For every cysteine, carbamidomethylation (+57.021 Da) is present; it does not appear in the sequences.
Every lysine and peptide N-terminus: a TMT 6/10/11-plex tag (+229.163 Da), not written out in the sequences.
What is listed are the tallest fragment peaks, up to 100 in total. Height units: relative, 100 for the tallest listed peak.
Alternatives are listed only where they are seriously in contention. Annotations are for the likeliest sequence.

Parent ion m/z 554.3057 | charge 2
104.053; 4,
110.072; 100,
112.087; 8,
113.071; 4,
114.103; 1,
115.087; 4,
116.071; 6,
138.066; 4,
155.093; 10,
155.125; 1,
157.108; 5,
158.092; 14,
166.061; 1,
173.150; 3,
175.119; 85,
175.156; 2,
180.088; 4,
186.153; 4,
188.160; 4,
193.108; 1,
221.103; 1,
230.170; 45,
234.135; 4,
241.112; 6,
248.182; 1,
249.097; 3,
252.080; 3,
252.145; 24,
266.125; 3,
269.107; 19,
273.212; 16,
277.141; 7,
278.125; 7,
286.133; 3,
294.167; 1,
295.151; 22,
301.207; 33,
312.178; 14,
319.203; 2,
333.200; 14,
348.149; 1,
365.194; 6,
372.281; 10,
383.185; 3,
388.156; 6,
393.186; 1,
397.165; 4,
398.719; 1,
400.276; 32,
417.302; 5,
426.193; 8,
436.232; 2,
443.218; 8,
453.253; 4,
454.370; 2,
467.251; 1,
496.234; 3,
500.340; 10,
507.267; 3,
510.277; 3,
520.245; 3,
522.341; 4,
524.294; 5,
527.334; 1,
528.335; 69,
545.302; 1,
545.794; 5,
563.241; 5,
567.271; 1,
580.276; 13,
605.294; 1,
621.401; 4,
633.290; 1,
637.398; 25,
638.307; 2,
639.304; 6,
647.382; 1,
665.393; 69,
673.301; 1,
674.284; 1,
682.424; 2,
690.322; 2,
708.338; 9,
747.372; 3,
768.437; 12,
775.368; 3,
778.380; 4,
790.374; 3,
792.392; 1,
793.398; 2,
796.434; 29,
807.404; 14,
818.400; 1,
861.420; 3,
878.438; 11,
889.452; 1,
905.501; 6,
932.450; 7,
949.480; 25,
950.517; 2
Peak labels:
175.119 y1
312.178 y2
443.218 y3
580.276 y4
708.338 y5
807.404 y6
301.207 b1
400.276 b2
528.335 b3
665.393 b4
333.200 b4++
796.434 b5
398.719 b5++
467.251 b6++
157.108 y1-H2O
158.092 y1-NH3
294.167 y2-H2O
295.151 y2-NH3
426.193 y3-NH3
790.374 y6-NH3
647.382 b4-H2O
273.212 a1
372.281 a2
500.340 a3
637.398 a4
768.437 a5
545.302 precursor-H2O++
545.794 precursor-NH3++
241.112 int HM-CO
266.125 int QH
269.107 int HM
365.194 int VQH
397.165 int QHM
496.234 int VQHM
104.053 imm. M
110.072 imm. H
112.087 imm. R-NH3
230.170 tag ion
Assignment: AVQHMHR
Posterior probability: 98%
Modifications: only the fixed ones; Precursor error: -0.2 ppm; Bond coverage: 6 of 6; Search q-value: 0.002; Protein: Cyclin-G-associated kinase (GAK, O14976); Position in protein: 158-164; Protein's organism: Homo sapiens; Precursor neutral mass: 1106.597 Da; Stretches of unproven order: none

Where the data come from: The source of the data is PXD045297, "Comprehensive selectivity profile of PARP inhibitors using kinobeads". organism=Homo sapiens. Sample details: material: lysate mix of HEK293, K-562, HepG2 cells and placenta; method: kinobeads pull-down, TMT labelled. Digestion of the proteins employed trypsin.